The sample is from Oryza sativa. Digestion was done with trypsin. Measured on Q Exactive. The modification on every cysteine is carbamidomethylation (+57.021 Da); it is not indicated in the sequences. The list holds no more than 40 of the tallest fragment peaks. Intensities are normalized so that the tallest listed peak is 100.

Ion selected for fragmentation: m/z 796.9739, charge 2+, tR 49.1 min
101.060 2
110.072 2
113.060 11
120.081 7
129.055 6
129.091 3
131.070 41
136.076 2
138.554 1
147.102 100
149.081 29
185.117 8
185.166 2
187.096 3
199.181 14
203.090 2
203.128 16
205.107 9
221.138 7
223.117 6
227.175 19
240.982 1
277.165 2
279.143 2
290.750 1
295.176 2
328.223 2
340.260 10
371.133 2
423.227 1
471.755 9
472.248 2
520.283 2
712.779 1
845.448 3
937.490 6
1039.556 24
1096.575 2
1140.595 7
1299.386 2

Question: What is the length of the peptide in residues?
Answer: The peptide has 14 residues.

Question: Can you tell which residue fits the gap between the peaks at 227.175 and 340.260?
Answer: The separation is 113.085, consistent with leucine or isoleucine (L/I) at residue mass 113.084.

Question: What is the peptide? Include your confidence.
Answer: IILITPPPIYEPAR (very strong, 99%)

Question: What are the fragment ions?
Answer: 136.08 imm(Y), 199.18 a2, 227.18 b2, 328.22 int. LIT, 340.26 b3, 423.23 y7 2+, 471.76 y8 2+, 472.25 y4, 520.28 y9 2+, 845.45 y7, 1039.56 y9, 1140.60 y10

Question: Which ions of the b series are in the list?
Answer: b2 and b3.

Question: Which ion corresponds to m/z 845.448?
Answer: m/z 845.448 is identified as y7, representing the last 7 residues (PIYEPAR), charge 1+.

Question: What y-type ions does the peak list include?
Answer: y4, y7, y8, y9 and y10.